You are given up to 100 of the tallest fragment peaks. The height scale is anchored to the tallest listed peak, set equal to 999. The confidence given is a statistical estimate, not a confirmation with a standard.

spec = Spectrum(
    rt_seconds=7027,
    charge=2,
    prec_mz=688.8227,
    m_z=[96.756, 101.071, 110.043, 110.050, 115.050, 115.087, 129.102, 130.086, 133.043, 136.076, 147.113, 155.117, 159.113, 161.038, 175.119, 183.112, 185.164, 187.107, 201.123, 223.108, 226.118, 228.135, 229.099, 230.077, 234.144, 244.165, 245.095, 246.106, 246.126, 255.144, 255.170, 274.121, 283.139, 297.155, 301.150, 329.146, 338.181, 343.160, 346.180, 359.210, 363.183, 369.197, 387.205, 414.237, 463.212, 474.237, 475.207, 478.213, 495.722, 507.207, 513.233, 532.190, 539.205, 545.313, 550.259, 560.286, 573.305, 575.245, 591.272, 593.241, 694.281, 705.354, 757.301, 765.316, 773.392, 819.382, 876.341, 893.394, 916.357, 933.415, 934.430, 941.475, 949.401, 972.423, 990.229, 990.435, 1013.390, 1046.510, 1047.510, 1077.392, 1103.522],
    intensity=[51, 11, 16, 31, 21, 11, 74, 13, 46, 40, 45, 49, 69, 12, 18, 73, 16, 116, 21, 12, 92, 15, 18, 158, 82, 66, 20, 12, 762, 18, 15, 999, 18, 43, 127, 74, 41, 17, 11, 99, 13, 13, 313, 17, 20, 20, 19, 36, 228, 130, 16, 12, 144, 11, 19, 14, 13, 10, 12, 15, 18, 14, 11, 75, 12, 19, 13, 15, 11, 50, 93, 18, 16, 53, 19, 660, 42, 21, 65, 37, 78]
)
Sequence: C[+57.0215]LIPQATDDESK
Reliability: 99%
Other contenders: none
Monoisotopic mass: 1375.6289 Da
Cleavages seen: 10 of 11
Precursor neutral mass: 1375.631 Da
Order not shown by the fragments: C1-L2
Peak labels: imm. Q = 101.071, y1-H2O = 129.102, y1-NH3 = 130.086, a1 = 133.043, y1 = 147.113, int. PQ = 226.118, y2 = 234.144, a2 = 246.126, b2 = 274.121, int. QAT-H2O = 283.139, int. PQA = 297.155, int. QAT = 301.150, a3 = 359.210, y3 = 363.183, b3-H2O = 369.197, b3 = 387.205, y4 = 478.213, y9^2 = 495.722, int. PQATD = 513.233, y5 = 593.241, y6 = 694.281, y7 = 765.316, y8 = 893.394, y9-H2O = 972.423, y9 = 990.435, y10 = 1103.522
Apparently also in the isolation window: GGDVINDLQNDSK, charge 2, m/z 687.83; its peaks: b2 = 115.050, b3 = 230.077, b4 = 329.146, y4 = 463.212, y5 = 591.272, y7 = 819.382, y9 = 1046.510

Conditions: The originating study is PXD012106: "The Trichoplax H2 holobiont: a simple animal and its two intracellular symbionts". organism=Trichoplax sp. H2. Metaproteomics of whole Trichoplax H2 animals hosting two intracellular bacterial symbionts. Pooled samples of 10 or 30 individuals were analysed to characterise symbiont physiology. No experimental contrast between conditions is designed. Conditions of this sample: material: whole animals. Peptides were produced with trypsin as the protease. MS/MS on Q Exactive, fragmentation by HCD.